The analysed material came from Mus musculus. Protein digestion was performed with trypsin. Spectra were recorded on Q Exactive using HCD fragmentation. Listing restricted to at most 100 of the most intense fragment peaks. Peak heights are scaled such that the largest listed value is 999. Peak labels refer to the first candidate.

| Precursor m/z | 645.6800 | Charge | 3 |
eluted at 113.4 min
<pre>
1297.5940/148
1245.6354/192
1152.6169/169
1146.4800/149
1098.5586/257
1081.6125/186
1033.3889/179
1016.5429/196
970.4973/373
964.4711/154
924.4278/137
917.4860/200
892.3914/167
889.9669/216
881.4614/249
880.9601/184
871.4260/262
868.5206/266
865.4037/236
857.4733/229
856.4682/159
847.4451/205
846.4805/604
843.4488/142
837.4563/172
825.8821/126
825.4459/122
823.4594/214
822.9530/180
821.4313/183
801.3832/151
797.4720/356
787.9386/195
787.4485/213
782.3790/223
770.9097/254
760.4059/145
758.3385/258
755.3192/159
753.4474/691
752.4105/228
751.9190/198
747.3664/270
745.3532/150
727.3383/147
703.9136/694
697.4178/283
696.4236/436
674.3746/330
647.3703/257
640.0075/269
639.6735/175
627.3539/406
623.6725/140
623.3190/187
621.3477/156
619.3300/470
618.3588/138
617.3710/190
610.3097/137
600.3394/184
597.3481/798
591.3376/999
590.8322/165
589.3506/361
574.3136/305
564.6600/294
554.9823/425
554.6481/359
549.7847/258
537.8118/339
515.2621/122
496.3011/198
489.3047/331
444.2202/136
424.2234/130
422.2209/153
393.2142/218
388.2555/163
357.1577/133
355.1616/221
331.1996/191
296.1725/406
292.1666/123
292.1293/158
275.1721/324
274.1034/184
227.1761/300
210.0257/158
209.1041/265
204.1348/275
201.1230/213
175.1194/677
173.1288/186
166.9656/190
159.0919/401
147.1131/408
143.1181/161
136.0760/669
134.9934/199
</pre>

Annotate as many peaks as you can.
136.0760 = imm(Y), 175.1194 = y1, 274.1034 = b3, 296.1725 = y4++, 549.7847 = b11++, 554.6481 = y14+++, 554.9823 = y14+++ iso1, 574.3136 = y4-NH3, 589.3506 = y9++, 591.3376 = y4, 623.3190 = b12++, 639.6735 = precursor-H2O+++, 640.0075 = precursor-NH3+++, 751.9190 = y12-NH3++, 758.3385 = b8, 787.4485 = y13-NH3++, 822.9530 = y14-NH3++, 823.4594 = y14-NH3++ iso1, 871.4260 = b9, 880.9601 = b16++, 881.4614 = b16++ iso1, 970.4973 = b10, 1098.5586 = b11, 1245.6354 = b12

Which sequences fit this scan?
SGEAAARDIVQFVPYRR [almost certain, 99%]